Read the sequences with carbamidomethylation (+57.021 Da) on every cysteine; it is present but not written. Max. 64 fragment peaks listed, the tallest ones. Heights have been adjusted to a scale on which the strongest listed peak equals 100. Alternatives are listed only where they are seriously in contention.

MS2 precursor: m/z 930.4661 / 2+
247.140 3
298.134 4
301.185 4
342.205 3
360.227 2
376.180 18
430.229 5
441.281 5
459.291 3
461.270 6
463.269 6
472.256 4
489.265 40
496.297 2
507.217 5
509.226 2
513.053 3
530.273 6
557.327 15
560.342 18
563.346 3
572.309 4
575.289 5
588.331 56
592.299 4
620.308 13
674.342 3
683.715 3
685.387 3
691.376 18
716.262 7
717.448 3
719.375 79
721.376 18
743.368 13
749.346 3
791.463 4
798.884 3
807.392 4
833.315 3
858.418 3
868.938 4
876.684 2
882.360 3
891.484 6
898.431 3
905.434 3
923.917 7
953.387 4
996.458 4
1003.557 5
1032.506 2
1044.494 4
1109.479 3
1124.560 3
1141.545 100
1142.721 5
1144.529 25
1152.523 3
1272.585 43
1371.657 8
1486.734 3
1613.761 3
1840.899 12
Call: FVELVMPWDDAPEALK (prob. 0.99)
Elemental formula: C87H130N18O25S; Intensity explained: 64%; Cleavages seen: 8 of 15; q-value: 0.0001; Order not shown by the fragments: F1-V2, D9-A11, P12-K16
Peak labels: 247.140 b(2)+, 376.180 b(3)+, 461.270 a(4)+, 489.265 b(4)+, 557.327 y(5)+, 560.342 a(5)+, 588.331 b(5)+, 691.376 a(6)+, 719.375 b(6)+, 798.884 y(14)-NH3++, 807.392 y(14)++, 858.418 y(8)+, 1044.494 y(9)+, 1141.545 y(10)+, 1272.585 y(11)+, 1371.657 y(12)+, 1613.761 y(14)+

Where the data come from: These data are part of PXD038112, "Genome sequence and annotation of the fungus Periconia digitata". Taxonomy: Periconia digitata. Recorded for this sample: strain: Y3 (CNCM I-4278); material: mycelium. Protein cleavage by trypsin. Measurements were performed with timsTOF Pro as the instrument.